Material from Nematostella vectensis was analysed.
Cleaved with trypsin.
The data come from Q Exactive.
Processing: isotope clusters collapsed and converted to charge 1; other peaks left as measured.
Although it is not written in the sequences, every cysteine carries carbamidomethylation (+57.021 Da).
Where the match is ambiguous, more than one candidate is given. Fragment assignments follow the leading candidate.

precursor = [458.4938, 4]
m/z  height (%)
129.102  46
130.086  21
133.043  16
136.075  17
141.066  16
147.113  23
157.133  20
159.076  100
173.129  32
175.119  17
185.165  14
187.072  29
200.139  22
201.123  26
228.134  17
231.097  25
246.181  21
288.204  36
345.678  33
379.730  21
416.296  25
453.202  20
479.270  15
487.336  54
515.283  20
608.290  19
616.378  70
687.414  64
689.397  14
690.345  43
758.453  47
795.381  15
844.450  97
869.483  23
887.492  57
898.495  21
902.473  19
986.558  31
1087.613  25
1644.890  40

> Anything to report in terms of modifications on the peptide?
No modification to report.

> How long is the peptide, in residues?
17 residues.

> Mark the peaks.
y1 147.113 | y3 416.296 | y4 487.336 | y5 616.378 | y6 687.414 | y7 758.453 | y7++ 379.730 | y8 887.492 | y9 986.558 | y10 1087.613 | y14+++ 515.283 | y15 1644.890 | b2 187.072 | b12++ 608.290 | y1-H2O 129.102 | y1-NH3 130.086 | y3-NH3++ 200.139 | y8-H2O 869.483 | a2 159.076 | internal VT-CO 173.129 | internal VT 201.123

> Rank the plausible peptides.
1. DATNDKVTVEAAEAIRK | high, 99%

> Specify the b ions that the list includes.
b2 and b12.

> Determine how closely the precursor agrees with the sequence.
m/z (calc) = 458.4944; error = -1.2 ppm.